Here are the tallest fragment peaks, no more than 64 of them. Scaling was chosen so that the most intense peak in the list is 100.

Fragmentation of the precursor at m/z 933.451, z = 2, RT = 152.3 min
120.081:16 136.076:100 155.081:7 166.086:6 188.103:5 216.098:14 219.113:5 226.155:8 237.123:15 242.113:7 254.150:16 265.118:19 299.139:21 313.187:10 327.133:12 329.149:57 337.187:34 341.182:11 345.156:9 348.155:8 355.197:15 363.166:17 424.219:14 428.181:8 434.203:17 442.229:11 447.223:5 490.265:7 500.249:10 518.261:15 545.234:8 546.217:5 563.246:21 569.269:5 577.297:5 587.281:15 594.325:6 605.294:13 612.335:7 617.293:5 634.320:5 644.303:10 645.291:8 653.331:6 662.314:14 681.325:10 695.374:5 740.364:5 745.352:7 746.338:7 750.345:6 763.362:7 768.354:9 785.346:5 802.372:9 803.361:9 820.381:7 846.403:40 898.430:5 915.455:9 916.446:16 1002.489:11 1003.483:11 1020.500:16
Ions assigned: 166.086 -> y1 +F, 329.149 -> y2 +Y, 846.403 -> y7, 216.098 -> b2 +NT, 363.166 -> b3 +F, 434.203 -> b4 +A, 563.246 -> b5 +E, 662.314 -> b6 +V, 763.362 -> b7 +T, 820.381 -> b8 +G, 1020.500 -> b10 +LS, 345.156 -> b3-H2O, 545.234 -> b5-H2O, 546.217 -> b5-NH3, 644.303 -> b6-H2O, 645.291 -> b6-NH3, 745.352 -> b7-H2O, 746.338 -> b7-NH3, 802.372 -> b8-H2O, 803.361 -> b8-NH3, 915.455 -> b9-H2O, 916.446 -> b9-NH3, 1002.489 -> b10-H2O, 188.103 -> a2, 634.320 -> a6, 155.081 -> int. PG, 219.113 -> int. FA, 237.123 -> int. TY-CO, 242.113 -> int. SPG, 254.150 -> int. PGV, 265.118 -> int. TY, 299.139 -> int. YY-CO, 327.133 -> int. YY, 341.182 -> int. SPGV, 348.155 -> int. FAE, 355.197 -> int. GLSP, 428.181 -> int. TYY, 447.223 -> int. FAEV, 518.261 -> int. PGVTY, 681.325 -> int. PGVTYY, 120.081 -> imm(F), 136.076 -> imm(Y), 1003.483 -> b10-H2O 13C
Possible sequences: {"NTFAEVTGLSPGVTYYF": 0.99}
PTMs: none
Explained intensity: 77%
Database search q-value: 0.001
Protein's organism: Homo sapiens
Measured neutral mass: 1864.887 Da
Termini: one end was not made by the enzyme
Residues whose order the peaks leave open: N1-T2, L9-S10, P11-Y15

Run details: Sample source (organism): Homo sapiens. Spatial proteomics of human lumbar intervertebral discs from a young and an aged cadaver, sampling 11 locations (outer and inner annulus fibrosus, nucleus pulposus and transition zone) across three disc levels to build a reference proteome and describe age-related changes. Pulverised disc tissue extracted with 4M GuHCl, ethanol precipitated, reduced/alkylated, trypsin/LysC digested, high-pH reversed-phase fractionated into 4 fractions; nanoLC C18 50 cm, Orbitrap Fusion Lumos, positive DDA, HCD, label-free MaxQuant LFQ. The sample: material: intervertebral disc; extract: 4M guanidine hydrochloride extract, tryptic peptides; fraction: high pH reversed-phase fraction 2. Proteolytic enzyme: trypsin. The spectra come from Orbitrap Fusion Lumos, and fragmentation was by HCD.